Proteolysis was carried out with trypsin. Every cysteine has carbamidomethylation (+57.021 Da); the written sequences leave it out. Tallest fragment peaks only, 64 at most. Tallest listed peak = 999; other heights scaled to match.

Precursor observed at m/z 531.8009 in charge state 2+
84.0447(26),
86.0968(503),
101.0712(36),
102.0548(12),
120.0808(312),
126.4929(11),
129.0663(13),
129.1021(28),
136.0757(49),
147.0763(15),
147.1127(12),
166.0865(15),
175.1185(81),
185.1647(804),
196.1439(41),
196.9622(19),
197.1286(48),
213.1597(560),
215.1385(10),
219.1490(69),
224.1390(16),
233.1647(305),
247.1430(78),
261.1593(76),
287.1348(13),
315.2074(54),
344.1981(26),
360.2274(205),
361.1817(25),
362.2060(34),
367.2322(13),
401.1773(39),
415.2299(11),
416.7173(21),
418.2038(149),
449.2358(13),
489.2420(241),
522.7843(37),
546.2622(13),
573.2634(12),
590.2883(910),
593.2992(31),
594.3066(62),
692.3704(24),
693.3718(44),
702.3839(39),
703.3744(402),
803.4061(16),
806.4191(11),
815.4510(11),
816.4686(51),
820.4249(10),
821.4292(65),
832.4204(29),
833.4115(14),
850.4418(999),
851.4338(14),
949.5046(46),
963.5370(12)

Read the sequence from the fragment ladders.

The precursor m/z of 531.8009 at charge 2+ translates to a neutral mass of 1061.587 Da.

y series, C-terminal end first, starting from the mass of water plus a proton (19.018):
y1 175.1185: +156.1007 = R
y ion 361.1817: +186.0632 = a gap (could be W, or A + D, or E + G, in either order)
y ion 418.2038: +57.0221 = G
y ion 489.2420: +71.0382 = A
y ion 590.2883: +101.0463 = T
y ion 703.3744: +113.0861 = L/I
y ion 850.4418: +147.0674 = F
y ion 949.5046: +99.0628 = V
What is left from the last y ion to MH+: 113.09 = L/I

b series, N-terminal residue first, counted from a proton (1.007):
b2 213.1597: +212.1524 = a gap (could be L/I + V, in either order)
b3 360.2274: +147.0677 = F

From these steps alone: LVFLTAG(186.0632 Da)R. Any L could be I.

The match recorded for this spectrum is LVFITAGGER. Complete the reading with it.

GE weighs 186.064, for the gap of 186.0632.
The peptide's calculated mass is 1061.587 Da.

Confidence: secure
Fragment assignments: 175.1185 is y1, 361.1817 is y3, 418.2038 is y4, 489.2420 is y5, 590.2883 is y6, 703.3744 is y7, 850.4418 is y8, 949.5046 is y9, 213.1597 is b2, 360.2274 is b3, 287.1348 is y2-NH3, 401.1773 is y4-NH3, 573.2634 is y6-NH3, 832.4204 is y8-H2O, 833.4115 is y8-NH3, 416.7173 is y8-H2O++, 185.1647 is a2, 101.0712 is internal AG-CO, 129.0663 is internal AG, 197.1286 is internal IT-H2O, 215.1385 is internal IT, 219.1490 is internal VF-CO, 233.1647 is internal FI-CO, 247.1430 is internal VF, 261.1593 is internal FI, 344.1981 is internal FIT-H2O, 362.2060 is internal FIT, 84.0447 is E-H2O immonium, 86.0968 is L/I immonium, 102.0548 is E immonium, 120.0808 is F immonium